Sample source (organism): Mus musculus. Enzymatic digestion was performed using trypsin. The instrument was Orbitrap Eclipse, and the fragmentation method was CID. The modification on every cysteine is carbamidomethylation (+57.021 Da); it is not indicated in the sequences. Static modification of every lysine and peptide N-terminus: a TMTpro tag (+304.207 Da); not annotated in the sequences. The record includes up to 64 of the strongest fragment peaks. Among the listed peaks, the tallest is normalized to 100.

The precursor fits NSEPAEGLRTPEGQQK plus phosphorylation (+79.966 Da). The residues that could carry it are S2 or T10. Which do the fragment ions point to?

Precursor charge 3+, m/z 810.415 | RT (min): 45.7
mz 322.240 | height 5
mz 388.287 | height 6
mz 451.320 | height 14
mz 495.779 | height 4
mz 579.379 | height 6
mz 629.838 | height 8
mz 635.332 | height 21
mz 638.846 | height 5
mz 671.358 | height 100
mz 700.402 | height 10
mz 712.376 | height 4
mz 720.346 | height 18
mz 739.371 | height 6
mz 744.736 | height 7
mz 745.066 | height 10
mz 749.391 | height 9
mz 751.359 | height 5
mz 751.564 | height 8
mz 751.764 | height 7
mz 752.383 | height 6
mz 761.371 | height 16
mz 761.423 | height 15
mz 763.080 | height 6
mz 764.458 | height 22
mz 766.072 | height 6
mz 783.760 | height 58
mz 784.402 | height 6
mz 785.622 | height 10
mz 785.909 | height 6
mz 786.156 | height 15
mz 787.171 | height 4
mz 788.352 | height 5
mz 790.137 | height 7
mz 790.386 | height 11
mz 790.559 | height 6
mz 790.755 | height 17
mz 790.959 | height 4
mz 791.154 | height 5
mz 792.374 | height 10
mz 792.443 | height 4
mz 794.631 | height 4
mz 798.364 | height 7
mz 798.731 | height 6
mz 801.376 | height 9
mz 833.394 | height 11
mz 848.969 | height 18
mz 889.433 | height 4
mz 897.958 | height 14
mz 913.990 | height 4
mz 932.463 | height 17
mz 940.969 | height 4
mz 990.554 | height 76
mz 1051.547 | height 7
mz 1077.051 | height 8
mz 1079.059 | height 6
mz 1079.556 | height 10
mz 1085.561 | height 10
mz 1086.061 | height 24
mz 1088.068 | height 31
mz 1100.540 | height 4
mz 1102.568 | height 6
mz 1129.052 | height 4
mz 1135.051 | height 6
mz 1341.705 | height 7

The location is T10: NSEPAEGLRT(+79.97)PEGQQK. The signal assigned to b3 at 635.332, y13(2+) at 897.958 and b6 at 932.463 is compatible with T10 and not with S2.

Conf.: 0.99
Fragment matches: 671.36 -> b10-H3PO4(2+), 990.55 -> y6, 764.46 -> y4, 635.33 -> b3, 848.97 -> y13-H3PO4(2+), 720.35 -> b10(2+), 932.46 -> b6, 451.32 -> y1, 897.96 -> y13(2+), 833.39 -> b12(2+), 700.40 -> y10-H3PO4(2+), 749.39 -> y10(2+), 629.84 -> b9(2+), 1341.71 -> b10-H3PO4, 579.38 -> y2, 784.40 -> b12-H3PO4(2+), 1102.57 -> b8, 495.78 -> y6(2+), 940.97 -> b15-H3PO4(2+)